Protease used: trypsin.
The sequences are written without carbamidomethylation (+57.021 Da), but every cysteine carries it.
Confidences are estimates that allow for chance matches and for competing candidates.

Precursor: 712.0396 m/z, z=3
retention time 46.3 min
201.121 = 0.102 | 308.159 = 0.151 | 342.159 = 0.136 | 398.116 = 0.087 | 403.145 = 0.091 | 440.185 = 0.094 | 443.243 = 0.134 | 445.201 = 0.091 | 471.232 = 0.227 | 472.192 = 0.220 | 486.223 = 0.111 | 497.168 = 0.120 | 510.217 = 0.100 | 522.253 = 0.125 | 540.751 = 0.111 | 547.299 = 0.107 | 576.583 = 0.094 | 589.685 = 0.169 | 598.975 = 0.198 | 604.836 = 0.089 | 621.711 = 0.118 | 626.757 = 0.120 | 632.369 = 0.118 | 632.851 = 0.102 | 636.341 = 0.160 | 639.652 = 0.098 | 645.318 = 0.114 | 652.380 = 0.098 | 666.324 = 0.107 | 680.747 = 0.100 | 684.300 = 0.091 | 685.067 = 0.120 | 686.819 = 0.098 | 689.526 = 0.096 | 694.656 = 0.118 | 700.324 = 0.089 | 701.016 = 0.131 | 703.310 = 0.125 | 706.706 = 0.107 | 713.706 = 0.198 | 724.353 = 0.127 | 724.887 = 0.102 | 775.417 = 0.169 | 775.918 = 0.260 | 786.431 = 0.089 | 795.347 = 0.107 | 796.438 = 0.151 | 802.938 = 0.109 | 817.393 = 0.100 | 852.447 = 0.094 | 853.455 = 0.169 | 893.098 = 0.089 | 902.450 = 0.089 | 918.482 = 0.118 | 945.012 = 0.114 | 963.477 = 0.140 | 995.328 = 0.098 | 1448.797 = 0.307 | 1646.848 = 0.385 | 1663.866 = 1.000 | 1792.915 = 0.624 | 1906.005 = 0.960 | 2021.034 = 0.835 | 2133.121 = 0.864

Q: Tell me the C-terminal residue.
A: It is lysine (K).

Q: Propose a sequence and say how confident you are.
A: IDIENTNQILQYGAGTQKK (0.99)

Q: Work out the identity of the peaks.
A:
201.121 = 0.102 a2 | 308.159 = 0.151 n/a | 342.159 = 0.136 n/a | 398.116 = 0.087 n/a | 403.145 = 0.091 n/a | 440.185 = 0.094 n/a | 443.243 = 0.134 n/a | 445.201 = 0.091 n/a | 471.232 = 0.227 n/a | 472.192 = 0.220 n/a | 486.223 = 0.111 n/a | 497.168 = 0.120 n/a | 510.217 = 0.100 n/a | 522.253 = 0.125 n/a | 540.751 = 0.111 n/a | 547.299 = 0.107 y10(2+) | 576.583 = 0.094 n/a | 589.685 = 0.169 n/a | 598.975 = 0.198 n/a | 604.836 = 0.089 n/a | 621.711 = 0.118 n/a | 626.757 = 0.120 n/a | 632.369 = 0.118 y6 | 632.851 = 0.102 n/a | 636.341 = 0.160 n/a | 639.652 = 0.098 n/a | 645.318 = 0.114 n/a | 652.380 = 0.098 n/a | 666.324 = 0.107 n/a | 680.747 = 0.100 n/a | 684.300 = 0.091 n/a | 685.067 = 0.120 n/a | 686.819 = 0.098 n/a | 689.526 = 0.096 n/a | 694.656 = 0.118 n/a | 700.324 = 0.089 n/a | 701.016 = 0.131 n/a | 703.310 = 0.125 n/a | 706.706 = 0.107 n/a | 713.706 = 0.198 n/a | 724.353 = 0.127 n/a | 724.887 = 0.102 y13(2+) | 775.417 = 0.169 y14(2+) | 775.918 = 0.260 y14(2+) 13C | 786.431 = 0.089 n/a | 795.347 = 0.107 n/a | 796.438 = 0.151 n/a | 802.938 = 0.109 n/a | 817.393 = 0.100 n/a | 852.447 = 0.094 y8 | 853.455 = 0.169 n/a | 893.098 = 0.089 n/a | 902.450 = 0.089 n/a | 918.482 = 0.118 n/a | 945.012 = 0.114 n/a | 963.477 = 0.140 y9-NH3 | 995.328 = 0.098 n/a | 1448.797 = 0.307 y13 | 1646.848 = 0.385 y15-NH3 | 1663.866 = 1.000 y15 | 1792.915 = 0.624 y16 | 1906.005 = 0.960 y17 | 2021.034 = 0.835 y18 | 2133.121 = 0.864 n/a

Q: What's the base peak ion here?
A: Peak at m/z 1663.866, assigned y15: the last 15 residues (NTNQILQYGAGTQKK), charge 1+.

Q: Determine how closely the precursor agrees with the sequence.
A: m/z calculated: 712.0428. Resulting error: -4.5 ppm.

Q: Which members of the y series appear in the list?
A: y6, y8, y10, y13, y14, y15, y16, y17 and y18.

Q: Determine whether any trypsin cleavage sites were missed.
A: 1, C-terminal to K18.